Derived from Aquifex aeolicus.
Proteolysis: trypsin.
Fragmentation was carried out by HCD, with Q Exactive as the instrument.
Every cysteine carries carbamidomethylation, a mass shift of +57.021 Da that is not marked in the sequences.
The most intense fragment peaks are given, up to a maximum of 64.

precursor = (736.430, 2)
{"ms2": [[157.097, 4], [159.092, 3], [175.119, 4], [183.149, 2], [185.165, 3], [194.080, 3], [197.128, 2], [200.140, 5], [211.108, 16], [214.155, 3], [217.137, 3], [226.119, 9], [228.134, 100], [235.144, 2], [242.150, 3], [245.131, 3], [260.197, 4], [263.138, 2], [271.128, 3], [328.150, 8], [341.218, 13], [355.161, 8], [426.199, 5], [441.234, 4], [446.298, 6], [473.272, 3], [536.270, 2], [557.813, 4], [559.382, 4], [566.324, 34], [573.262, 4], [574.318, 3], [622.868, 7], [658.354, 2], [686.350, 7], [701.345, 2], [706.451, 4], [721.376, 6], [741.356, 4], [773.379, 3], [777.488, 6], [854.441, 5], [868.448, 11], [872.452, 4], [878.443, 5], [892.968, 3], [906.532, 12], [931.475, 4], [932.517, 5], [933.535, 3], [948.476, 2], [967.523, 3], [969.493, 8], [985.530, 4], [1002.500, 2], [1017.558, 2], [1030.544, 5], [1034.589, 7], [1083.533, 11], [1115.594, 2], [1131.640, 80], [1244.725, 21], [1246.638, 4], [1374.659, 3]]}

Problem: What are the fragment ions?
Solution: 200.14 (a2), 211.11 (b2-17), 214.16 (internal QL-28), 226.12 (internal PQ), 228.13 (b2), 242.15 (internal QL), 260.20 (y2), 341.22 (b3), 355.16 (internal PQE), 426.20 (internal PQEA), 446.30 (y4), 557.81 (y10-17(2+)), 559.38 (y5), 566.32 (b5), 622.87 (y11(2+)), 686.35 (internal PQEAFL), 706.45 (y6), 777.49 (y7), 906.53 (y8), 1017.56 (y9-17), 1034.59 (y9), 1131.64 (y10), 1244.73 (y11)

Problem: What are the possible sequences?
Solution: VQLPQEAFLSVLK
Probability correct: 99%
Probably mixed in: VGAYNTFFNWVR (2+), giving 157.10 (b2), 175.12 (y1), 721.38 (y5), 868.45 (y6), 969.49 (y7), 1083.53 (y8), 1374.66 (y11)